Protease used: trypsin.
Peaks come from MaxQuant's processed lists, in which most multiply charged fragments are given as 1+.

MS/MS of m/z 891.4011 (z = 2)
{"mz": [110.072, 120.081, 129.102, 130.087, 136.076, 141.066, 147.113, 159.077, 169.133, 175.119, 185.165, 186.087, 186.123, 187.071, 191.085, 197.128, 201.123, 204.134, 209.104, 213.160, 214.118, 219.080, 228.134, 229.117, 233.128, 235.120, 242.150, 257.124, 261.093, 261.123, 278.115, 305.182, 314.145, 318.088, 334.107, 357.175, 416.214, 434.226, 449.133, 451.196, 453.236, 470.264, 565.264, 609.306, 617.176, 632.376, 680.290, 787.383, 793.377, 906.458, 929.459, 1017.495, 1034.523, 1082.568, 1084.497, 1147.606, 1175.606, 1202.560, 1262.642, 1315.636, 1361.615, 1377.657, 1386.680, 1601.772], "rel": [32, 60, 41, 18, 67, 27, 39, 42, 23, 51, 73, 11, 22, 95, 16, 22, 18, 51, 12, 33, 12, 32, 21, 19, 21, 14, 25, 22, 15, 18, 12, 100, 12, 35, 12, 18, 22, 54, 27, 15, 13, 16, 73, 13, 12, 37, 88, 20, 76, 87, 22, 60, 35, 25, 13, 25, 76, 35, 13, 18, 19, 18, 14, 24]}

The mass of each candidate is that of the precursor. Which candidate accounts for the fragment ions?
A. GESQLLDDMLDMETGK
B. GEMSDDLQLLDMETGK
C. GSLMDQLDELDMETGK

The answer is B. The b and y ions that match come to 8 for A, 13 for B and 7 for C.

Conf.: 99%
Fragment matches:
  129.10 y1-18
  130.09 y1-17
  147.11 y1
  159.08 a2
  186.12 y2-18
  187.07 b2
  191.09 MS-28 internal
  201.12 DL-28 internal
  204.13 y2
  219.08 MS internal
  229.12 DL internal
  242.15 LQ internal
  261.09 EM internal
  305.18 y3
  334.11 MSD internal
  357.18 DLQ internal
  416.21 y4-18
  434.23 y4
  449.13 MSDD internal
  470.26 DLQL internal
  565.26 y5
  680.29 y6
  793.38 y7
  906.46 y8
  1017.50 y9-17
  1034.52 y9
  1084.50 b10-18
  1147.61 y10
  1262.64 y11
  1377.66 y12